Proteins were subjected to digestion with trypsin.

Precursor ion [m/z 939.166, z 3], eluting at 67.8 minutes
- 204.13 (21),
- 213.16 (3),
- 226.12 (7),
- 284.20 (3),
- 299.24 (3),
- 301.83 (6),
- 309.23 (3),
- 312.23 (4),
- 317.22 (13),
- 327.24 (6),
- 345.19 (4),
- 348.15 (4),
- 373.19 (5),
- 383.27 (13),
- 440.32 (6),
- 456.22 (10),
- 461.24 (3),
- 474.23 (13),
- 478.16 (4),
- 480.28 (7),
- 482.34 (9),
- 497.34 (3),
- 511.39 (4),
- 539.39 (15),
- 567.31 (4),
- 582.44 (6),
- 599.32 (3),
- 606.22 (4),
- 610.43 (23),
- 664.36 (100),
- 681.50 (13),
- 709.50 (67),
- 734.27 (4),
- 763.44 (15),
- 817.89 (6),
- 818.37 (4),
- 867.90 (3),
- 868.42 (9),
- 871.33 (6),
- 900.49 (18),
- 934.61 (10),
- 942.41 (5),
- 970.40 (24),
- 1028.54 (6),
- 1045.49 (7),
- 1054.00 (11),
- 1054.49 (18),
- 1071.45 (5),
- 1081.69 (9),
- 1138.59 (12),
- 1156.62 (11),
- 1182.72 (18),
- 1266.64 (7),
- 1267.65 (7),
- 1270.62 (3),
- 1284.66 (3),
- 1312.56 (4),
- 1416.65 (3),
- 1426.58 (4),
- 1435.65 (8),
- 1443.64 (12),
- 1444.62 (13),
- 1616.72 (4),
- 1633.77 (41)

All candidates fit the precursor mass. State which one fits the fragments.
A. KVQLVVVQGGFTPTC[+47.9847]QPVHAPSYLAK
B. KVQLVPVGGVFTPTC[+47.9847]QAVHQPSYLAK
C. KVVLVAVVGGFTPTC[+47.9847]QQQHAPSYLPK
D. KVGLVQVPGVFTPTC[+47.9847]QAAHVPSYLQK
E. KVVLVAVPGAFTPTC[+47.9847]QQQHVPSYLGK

KVVLVAVPGAFTPTC[+47.9847]QQQHVPSYLGK, listed as E. Matching b and y ions: 0 for A, 0 for B, 6 for C, 1 for D and 22 for E.

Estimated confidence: 0.90
Explained peaks: y2 = 204.13 | y3 = 317.22 | y4 = 480.28 | y5 = 567.31 | y6 = 664.36 | y7 = 763.44 | y8 = 900.49 | y9 = 1028.54 | y10 = 1156.62 | y11 = 1284.66 | y12 = 1435.65 | y14 = 1633.77 | y15++ = 867.90 | y19++ = 1054.00 | b3 = 327.24 | b4 = 440.32 | b5 = 539.39 | b6 = 610.43 | b7 = 709.50 | b10 = 934.61 | b11 = 1081.69 | b12 = 1182.72 | y10-H2O = 1138.59 | y11-H2O = 1266.64 | y11-NH3 = 1267.65 | y14-NH3 = 1616.72 | y19-NH3++ = 1045.49 | b3-H2O = 309.23 | a3 = 299.24 | a6 = 582.44 | a7 = 681.50 | int(VL) = 213.16 | int(PGA) = 226.12 | int(LVA) = 284.20 | int(VVL) = 312.23 | int(PSY) = 348.15 | int(PGAF) = 373.19 | int(VLVA) = 383.27 | int(PSYL) = 461.24 | int(PGAFT) = 474.23 | int(PTC[+47.9847]Q) = 478.16 | int(PTC[+47.9847]QQ) = 606.22